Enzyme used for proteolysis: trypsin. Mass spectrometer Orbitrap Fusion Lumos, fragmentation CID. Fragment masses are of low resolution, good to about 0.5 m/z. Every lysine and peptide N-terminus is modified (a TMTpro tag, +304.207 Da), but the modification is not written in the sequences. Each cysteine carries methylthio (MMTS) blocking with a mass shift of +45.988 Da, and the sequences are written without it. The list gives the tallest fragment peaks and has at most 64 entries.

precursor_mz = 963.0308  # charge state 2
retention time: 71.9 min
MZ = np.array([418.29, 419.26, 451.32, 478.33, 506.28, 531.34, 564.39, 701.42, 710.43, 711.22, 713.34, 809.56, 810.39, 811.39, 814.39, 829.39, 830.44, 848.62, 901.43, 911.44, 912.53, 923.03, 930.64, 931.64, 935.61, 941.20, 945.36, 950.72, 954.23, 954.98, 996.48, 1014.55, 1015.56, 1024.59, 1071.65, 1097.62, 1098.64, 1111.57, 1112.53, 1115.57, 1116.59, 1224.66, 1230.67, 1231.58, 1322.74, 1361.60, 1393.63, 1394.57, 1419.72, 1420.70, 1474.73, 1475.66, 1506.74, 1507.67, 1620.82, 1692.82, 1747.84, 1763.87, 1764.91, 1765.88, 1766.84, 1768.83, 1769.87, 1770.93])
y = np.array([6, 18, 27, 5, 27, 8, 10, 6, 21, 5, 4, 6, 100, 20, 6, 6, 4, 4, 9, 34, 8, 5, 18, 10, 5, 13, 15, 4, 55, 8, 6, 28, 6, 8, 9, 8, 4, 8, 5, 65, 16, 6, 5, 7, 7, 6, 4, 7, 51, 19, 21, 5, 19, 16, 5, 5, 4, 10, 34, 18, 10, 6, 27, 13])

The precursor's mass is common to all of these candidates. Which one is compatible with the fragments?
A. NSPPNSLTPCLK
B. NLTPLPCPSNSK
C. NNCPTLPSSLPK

A, sequence NSPPNSLTPCLK. b and y ions matched: 19 for A, 5 for B and 4 for C.

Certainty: near certain
Matched peaks:
419.26: b(1)
451.32: y(1)
478.33: a(2)
506.28: b(2)
564.39: y(2)
701.42: y(10)-H2O(2+)
710.43: y(10)(2+)
713.34: y(3)
810.39: y(4)
811.39: y(4)+i
814.39: b(5)
901.43: b(6)
911.44: y(5)
912.53: y(5)+i
954.23: precursor-H2O(2+)
996.48: b(7)-H2O
1014.55: b(7)
1015.56: b(7)+i
1024.59: y(6)
1097.62: b(8)-H2O
1111.57: y(7)
1112.53: y(7)+i
1115.57: b(8)
1116.59: b(8)+i
1322.74: y(9)
1361.60: b(10)
1419.72: y(10)
1420.70: y(10)+i
1474.73: b(11)
1475.66: b(11)+i
1506.74: y(11)
1507.67: y(11)+i